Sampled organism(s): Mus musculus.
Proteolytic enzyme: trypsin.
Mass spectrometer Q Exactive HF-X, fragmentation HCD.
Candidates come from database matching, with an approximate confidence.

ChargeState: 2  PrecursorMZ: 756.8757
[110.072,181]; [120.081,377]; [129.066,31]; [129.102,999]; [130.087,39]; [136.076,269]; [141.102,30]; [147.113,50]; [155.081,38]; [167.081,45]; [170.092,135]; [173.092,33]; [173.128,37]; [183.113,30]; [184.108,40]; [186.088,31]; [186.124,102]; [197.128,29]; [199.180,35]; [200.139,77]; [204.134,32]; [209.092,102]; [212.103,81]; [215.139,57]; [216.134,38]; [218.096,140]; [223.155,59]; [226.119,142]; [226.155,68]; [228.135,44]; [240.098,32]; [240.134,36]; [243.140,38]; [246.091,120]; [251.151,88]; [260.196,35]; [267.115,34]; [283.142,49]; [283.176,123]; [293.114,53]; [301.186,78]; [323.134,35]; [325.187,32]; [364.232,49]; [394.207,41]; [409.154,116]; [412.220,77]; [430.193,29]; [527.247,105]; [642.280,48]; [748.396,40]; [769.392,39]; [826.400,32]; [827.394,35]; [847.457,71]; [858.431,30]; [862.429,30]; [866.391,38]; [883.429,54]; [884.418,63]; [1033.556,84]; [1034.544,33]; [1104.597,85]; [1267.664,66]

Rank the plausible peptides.
NMYASVVEDMILK
P(correct): 0.99

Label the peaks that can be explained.
129.102 (y1-H2O); 130.087 (y1-NH3); 136.076 (immonium Y); 147.113 (y1); 218.096 (a2); 246.091 (b2); 260.196 (y2); 409.154 (b3); 748.396 (y6); 847.457 (y7); 1033.556 (y9); 1104.597 (y10); 1267.664 (y11)